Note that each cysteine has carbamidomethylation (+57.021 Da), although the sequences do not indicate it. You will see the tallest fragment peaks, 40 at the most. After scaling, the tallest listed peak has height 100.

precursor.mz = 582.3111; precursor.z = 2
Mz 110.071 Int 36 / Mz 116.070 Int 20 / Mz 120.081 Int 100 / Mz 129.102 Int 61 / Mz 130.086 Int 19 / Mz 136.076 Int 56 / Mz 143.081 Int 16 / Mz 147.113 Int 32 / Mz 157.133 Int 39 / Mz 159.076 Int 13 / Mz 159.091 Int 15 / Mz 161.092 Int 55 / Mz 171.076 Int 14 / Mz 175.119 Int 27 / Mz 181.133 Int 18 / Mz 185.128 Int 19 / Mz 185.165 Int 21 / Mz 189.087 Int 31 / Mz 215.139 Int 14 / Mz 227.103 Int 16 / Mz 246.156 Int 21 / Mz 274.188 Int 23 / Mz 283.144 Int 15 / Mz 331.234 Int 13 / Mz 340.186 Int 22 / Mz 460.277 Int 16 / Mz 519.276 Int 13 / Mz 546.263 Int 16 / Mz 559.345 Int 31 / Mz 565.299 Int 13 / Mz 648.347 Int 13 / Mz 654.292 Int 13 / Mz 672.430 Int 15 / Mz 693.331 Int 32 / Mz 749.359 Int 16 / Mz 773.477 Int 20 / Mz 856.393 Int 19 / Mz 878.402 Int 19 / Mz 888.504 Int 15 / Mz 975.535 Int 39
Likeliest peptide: TSSDTIVEALK
Certainty: 0.99
PTMs: none
Chemical formula: C49H86N12O20
Mass error: -0.4 ppm
Matched intensity: 36%
Neutral mass: 1162.608 Da
Residues the ladder does not order: T1-S2, A9-L10
Fragment annotation: y1 (147.113), y3 (331.234), y4 (460.277), y5 (559.345), y6 (672.430), y7 (773.477), y8 (888.504), y9 (975.535), b2 (189.087), y1-18 (129.102), y1-17 (130.086), b2-18 (171.076), a2 (161.092)

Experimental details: Proteins were proteolysed with trypsin. Measured on Orbitrap Exploris 480 (HCD).